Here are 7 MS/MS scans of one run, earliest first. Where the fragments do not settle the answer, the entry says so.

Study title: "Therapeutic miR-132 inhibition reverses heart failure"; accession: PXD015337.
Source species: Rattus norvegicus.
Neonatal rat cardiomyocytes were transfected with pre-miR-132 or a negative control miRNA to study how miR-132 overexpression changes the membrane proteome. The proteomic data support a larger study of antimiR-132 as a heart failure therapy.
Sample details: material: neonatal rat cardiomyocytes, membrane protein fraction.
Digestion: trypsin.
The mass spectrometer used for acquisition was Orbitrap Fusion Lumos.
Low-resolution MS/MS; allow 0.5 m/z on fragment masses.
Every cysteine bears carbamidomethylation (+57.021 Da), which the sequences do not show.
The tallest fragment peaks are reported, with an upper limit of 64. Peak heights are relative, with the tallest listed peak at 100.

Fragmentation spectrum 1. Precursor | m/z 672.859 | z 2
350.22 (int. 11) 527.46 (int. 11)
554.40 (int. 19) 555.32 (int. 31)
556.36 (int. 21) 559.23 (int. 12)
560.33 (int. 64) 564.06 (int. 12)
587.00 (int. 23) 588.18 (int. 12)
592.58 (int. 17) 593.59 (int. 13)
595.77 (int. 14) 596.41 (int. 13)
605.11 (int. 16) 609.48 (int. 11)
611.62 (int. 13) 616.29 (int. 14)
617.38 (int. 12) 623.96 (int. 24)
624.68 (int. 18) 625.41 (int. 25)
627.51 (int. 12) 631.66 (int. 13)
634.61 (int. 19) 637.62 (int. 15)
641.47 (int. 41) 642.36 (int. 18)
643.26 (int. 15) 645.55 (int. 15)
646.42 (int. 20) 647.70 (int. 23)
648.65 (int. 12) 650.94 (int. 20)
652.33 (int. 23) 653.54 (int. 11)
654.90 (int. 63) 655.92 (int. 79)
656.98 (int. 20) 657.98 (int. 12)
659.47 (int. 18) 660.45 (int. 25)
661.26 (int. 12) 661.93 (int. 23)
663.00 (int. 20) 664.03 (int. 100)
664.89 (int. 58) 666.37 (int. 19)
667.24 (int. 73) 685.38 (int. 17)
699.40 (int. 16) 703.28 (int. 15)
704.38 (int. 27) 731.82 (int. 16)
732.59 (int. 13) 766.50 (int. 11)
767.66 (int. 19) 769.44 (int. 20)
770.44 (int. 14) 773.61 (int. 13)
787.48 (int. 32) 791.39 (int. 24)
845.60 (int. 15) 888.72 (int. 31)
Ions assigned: none
Possible peptides: no confident match
Precursor neutral mass: 1343.703 Da

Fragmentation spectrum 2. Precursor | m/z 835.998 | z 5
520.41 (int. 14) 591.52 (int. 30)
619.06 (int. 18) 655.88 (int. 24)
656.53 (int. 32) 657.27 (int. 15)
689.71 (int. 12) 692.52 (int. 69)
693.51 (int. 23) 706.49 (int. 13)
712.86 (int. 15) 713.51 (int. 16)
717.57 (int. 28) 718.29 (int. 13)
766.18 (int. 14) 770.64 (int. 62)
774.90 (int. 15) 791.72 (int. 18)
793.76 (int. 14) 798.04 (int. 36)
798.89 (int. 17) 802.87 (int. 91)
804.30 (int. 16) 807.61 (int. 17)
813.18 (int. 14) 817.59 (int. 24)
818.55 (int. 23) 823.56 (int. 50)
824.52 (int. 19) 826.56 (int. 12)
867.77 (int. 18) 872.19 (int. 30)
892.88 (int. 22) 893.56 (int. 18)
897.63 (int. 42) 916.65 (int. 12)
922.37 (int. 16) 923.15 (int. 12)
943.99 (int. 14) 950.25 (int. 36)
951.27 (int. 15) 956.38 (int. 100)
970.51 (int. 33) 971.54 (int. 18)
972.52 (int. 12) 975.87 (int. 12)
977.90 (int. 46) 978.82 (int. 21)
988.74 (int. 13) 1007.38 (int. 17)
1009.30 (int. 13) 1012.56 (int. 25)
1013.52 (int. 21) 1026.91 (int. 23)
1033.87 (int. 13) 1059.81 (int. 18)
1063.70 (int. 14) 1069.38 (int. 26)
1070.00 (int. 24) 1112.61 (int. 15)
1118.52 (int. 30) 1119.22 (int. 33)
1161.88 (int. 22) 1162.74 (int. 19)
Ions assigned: 520.41 -> y4+ | 591.52 -> y5+ +A | 692.52 -> y6+ +T | 823.56 -> y7+ +M | 970.51 -> y8+ +F | 1161.88 -> y20++ | 1033.87 -> b19++ | 1118.52 -> b30+++ | 693.51 -> y6+ isotope | 824.52 -> y7+ isotope | 971.54 -> y8+ isotope
Possible peptides:
#1 KPSELN(+0.98)GEASKSQEMVHLVNKEPTETPDQFMTADETR with an M+1 precursor	0.50
#2 KPSELNGEASKSQEMVHLVN(+0.98)KEPTETPDQFMTADETR with an M+1 precursor	0.20
#3 KPSELNGEASKSQ(+0.98)EMVHLVNKEPTETPDQFMTADETR with an M+1 precursor	0.05
#4 something else	0.25
Precursor neutral mass: 4174.954 Da (M+1 peak)

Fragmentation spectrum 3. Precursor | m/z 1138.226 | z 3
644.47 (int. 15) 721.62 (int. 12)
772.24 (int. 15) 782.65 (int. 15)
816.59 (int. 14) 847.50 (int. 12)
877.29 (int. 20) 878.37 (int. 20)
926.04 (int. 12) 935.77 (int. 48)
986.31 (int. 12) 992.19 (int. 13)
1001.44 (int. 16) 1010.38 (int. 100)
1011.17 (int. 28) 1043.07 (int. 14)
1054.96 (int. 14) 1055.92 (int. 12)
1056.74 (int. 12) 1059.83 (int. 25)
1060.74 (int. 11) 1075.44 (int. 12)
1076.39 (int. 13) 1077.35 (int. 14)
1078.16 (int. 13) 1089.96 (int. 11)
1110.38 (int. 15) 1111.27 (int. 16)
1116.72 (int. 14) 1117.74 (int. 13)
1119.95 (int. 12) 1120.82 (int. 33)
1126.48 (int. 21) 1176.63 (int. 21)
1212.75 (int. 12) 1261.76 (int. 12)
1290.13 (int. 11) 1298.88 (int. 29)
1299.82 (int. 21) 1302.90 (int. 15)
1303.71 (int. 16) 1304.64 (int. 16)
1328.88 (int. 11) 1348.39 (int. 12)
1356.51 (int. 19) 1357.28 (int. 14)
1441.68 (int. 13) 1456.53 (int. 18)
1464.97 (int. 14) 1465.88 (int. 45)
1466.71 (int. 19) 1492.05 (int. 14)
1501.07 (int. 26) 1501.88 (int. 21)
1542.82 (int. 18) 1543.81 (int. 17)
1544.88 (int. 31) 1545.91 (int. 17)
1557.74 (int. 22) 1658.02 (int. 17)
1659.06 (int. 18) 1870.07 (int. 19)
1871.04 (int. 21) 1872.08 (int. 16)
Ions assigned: 644.47 -> y5+ | 1302.90 -> y12+ | 1544.88 -> y15+ +GGQ | 1658.02 -> y16+ +I | 1870.07 -> y18+ +PD | 935.77 -> y18++ | 986.31 -> y19++ +T | 1054.96 -> y20++ +H | 1465.88 -> y27++ | 1001.44 -> y28+++ +A | 1557.74 -> y29++ +L | 816.59 -> b8+ | 992.19 -> b19++ | 1328.88 -> b26++ | 926.04 -> b17-H2O++ | 878.37 -> b16++ or y17-H2O++ | 1545.91 -> y15+ isotope | 1659.06 -> y16+ isotope | 1871.04 -> y18+ isotope
Possible peptides:
#1 KAVLASMDN(+0.98)ENMHTPDIGGQGTTSQAIQDIIR	0.40
#2 KAVLASMDNEN(+0.98)MHTPDIGGQGTTSQAIQDIIR	0.25
#3 KAVLASMDNENMHTPDIGGQ(+0.98)GTTSQAIQDIIR	0.05
#4 something else	0.30
These differ only in where the modification sits.
Precursor neutral mass: 3411.656 Da

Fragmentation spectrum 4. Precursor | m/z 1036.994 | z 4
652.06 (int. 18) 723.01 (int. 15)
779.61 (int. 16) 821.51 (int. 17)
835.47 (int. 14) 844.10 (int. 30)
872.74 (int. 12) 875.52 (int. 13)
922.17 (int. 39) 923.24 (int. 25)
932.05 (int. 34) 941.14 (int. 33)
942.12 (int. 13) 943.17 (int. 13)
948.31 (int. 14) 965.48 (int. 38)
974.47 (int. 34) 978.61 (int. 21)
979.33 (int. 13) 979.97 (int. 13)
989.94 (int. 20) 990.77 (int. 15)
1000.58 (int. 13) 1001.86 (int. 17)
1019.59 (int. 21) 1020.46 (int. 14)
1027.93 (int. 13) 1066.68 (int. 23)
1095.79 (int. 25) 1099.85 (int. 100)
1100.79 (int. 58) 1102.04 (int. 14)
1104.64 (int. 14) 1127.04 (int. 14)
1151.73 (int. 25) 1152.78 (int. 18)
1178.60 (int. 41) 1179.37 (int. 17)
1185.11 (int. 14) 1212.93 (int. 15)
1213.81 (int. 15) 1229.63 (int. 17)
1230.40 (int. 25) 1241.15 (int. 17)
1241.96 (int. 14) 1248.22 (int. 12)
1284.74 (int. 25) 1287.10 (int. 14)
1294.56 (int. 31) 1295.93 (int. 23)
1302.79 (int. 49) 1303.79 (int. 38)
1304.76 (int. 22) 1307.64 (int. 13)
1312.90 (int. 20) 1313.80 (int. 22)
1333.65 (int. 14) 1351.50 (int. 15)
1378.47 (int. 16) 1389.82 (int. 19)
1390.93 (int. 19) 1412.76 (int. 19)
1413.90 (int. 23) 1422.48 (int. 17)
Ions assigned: 835.47 -> y6+ | 1302.79 -> y10+ | 652.06 -> y10++ | 1389.82 -> y11+ +S | 1151.73 -> y19++ | 1229.63 -> y21++ +GV | 1294.56 -> y22++ +E | 1178.60 -> b10+ | 1307.64 -> b11+ +E | 723.01 -> b12++ +H | 779.61 -> b13++ +L | 844.10 -> b14++ +E | 922.17 -> b16++ +GV | 978.61 -> b17++ +I | 1099.85 -> b19++ +NQ | 1212.93 -> b21++ +PE | 1248.22 -> b22++ +A | 1312.90 -> b23++ +E | 1378.47 -> b24++ +M | 948.31 -> b25+++ or y7+ | 1303.79 -> y10+ isotope | 1390.93 -> y11+ isotope
Possible peptides:
#1 STVHDQEHIMEHLEGVINQPEAEMSPQELQLHYFK with an M+1 precursor	0.65
#2 STVHDQEHIMEHLEGVIN(+0.98)QPEAEMSPQELQLHYFK	0.10
#3 something else	0.25
The 1 Da shift has two readings: isotope or deamidation.
Precursor neutral mass: 4143.947 Da (M+1 peak)

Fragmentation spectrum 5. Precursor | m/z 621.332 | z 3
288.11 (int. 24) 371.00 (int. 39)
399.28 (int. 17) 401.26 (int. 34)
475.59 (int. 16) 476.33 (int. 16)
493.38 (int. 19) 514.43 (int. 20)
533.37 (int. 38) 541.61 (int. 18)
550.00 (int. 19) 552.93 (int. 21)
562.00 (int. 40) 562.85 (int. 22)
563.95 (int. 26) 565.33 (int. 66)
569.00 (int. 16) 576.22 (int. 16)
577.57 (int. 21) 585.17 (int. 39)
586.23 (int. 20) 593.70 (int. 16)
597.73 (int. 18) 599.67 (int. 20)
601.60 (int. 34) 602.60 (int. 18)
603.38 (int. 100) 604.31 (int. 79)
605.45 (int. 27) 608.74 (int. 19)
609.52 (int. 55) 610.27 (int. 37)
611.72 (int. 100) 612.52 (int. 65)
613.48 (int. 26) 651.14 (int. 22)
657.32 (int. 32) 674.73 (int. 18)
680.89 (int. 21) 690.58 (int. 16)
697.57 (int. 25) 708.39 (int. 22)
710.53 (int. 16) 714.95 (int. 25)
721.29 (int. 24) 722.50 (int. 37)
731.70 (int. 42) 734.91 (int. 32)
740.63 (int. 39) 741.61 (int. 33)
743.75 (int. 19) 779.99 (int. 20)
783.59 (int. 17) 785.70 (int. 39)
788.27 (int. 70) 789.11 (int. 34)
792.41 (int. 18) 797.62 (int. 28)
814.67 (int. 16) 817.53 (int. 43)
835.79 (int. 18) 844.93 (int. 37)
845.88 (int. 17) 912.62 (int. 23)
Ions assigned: 288.11 -> y2+ +LR | 401.26 -> y3+ +I | 514.43 -> y4+ +L | 740.63 -> y6+ +PE | 371.00 -> y6++ | 797.62 -> y7+ +G | 912.62 -> y8+ +N(+0.98) | 690.58 -> b6+ | 533.37 -> b9++ +MEN(+0.98) | 562.00 -> b10++ +G | 610.27 -> b11++ +P | 731.70 -> b13++ +EL | 788.27 -> b14++ +I | 844.93 -> b15++ +L
Possible peptides:
#1 QLHIPTMEN(+0.98)GPELILR	0.85
#2 Q(+0.98)LHIPTMENGPELILR	0.15
These differ only in where the modification sits.
Mods: deamidation on N9; Matched intensity: 25%; Species: Rattus norvegicus; Precursor neutral mass: 1860.974 Da

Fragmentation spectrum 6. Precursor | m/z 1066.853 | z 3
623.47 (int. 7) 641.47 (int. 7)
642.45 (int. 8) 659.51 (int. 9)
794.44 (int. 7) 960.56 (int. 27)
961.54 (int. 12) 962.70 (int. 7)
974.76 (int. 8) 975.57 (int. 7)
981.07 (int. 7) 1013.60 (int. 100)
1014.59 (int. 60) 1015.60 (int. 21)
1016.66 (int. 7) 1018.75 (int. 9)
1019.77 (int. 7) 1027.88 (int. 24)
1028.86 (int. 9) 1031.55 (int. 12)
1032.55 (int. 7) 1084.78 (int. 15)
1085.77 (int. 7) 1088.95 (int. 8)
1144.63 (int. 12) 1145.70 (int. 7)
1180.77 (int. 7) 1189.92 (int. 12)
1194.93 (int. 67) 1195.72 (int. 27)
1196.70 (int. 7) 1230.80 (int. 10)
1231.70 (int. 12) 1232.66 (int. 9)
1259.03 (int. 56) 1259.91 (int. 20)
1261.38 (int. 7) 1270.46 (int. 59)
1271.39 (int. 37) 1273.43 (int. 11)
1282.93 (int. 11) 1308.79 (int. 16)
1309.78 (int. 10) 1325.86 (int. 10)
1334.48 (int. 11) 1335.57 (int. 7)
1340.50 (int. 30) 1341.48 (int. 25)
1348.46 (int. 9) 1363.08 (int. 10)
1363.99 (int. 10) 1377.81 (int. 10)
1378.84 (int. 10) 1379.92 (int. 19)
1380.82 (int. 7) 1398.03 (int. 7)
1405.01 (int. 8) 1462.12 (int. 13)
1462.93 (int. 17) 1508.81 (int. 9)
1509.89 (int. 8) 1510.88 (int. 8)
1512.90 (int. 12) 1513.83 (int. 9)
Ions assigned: 1013.60 -> y9+ | 1144.63 -> y10+ +M | 1231.70 -> y11+ +S | 1270.46 -> y23++ | 1363.08 -> y25++ +SV | 659.51 -> b7+ | 1084.78 -> b11+ | 1325.86 -> b13+ +LQ | 1027.88 -> b20++ | 1261.38 -> y23-H2O++ | 641.47 -> b7-H2O+ | 642.45 -> b7-NH3+ | 1180.77 -> b12-NH3+ | 1308.79 -> b13-NH3+ | 1018.75 -> b20-H2O++ | 1014.59 -> y9+ isotope | 1085.77 -> b11+ isotope | 1145.70 -> y10+ isotope | 1232.66 -> y11+ isotope | 1309.78 -> b13-NH3+ isotope
Possible peptides:
#1 STGLNSVPSQILQGQWAAQSMPPSFGYSMK with an M+1 precursor	0.90
Mods: none; Matched intensity: 38%; Precursor neutral mass: 3197.537 Da (M+1 peak)

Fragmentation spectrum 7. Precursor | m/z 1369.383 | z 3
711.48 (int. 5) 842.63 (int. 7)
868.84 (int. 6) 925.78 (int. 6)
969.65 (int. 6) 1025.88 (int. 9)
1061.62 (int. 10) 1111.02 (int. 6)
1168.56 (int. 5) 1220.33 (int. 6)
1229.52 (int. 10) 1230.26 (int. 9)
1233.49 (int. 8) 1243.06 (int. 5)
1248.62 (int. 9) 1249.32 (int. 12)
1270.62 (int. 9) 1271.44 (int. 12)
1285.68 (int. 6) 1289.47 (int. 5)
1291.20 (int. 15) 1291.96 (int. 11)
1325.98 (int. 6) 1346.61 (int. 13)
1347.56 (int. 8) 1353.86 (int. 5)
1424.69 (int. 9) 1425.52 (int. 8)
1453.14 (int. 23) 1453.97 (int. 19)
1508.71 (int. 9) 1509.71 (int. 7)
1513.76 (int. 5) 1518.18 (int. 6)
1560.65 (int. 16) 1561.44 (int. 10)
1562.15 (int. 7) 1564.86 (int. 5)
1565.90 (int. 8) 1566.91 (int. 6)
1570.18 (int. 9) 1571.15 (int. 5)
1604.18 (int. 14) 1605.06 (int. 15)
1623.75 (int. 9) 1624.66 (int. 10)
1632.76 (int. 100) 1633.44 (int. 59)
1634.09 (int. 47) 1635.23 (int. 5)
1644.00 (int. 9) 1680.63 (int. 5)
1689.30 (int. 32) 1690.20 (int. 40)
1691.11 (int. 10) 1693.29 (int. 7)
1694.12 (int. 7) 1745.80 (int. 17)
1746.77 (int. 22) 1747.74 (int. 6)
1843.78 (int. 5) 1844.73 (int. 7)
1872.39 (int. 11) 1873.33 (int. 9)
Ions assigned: 1061.62 -> y20++ | 1111.02 -> y21++ +V | 1168.56 -> y22++ +D | 1346.61 -> y25++ +NIE | 1424.69 -> y27++ +GV | 1453.14 -> y28++ +G | 1604.18 -> y31++ +SSQ | 1632.76 -> y32++ +G | 1689.30 -> y33++ +I | 1745.80 -> y34++ +L | 1872.39 -> y37++ +GPV | 842.63 -> b8+ | 711.48 -> b7-H2O+ | 1623.75 -> b17-H2O+ or y32-H2O++
Possible peptides:
#1 SFQGPVLIGSSQGGVNIEDVAAEN(+0.98)PEAIVKEPVDIIEGVK	0.80
#2 something else	0.20
Precursor neutral mass: 4105.127 Da